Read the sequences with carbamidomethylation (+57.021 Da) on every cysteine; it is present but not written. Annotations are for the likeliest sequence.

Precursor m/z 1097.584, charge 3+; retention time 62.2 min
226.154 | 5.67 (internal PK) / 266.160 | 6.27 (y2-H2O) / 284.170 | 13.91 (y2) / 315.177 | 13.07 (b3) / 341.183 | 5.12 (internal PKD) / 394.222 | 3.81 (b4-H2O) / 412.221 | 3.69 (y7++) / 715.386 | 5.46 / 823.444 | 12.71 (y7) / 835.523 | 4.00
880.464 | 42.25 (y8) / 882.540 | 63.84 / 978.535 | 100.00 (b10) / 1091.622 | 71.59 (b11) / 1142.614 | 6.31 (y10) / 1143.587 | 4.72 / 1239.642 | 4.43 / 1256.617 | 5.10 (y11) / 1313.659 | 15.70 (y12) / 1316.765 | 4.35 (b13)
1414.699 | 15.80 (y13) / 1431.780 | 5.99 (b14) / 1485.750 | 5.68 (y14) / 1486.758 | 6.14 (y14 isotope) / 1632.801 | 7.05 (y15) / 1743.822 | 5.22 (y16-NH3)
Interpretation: TGRPGPVVVDIPKDVQFATGNYVGPSNIQHK
Posterior probability: 90%
Modified residues: none
Explained intensity: 81%
Bonds covered: 14 of 30
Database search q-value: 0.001

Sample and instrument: Sample organism: Hyphomicrobium sp. MC8b. Sample details: strain: MC8b; material: cells; medium: mineral minimal medium; time: exponential phase; genome: PRJEB40967. Protease used: trypsin. Instrument used: Q Exactive HF.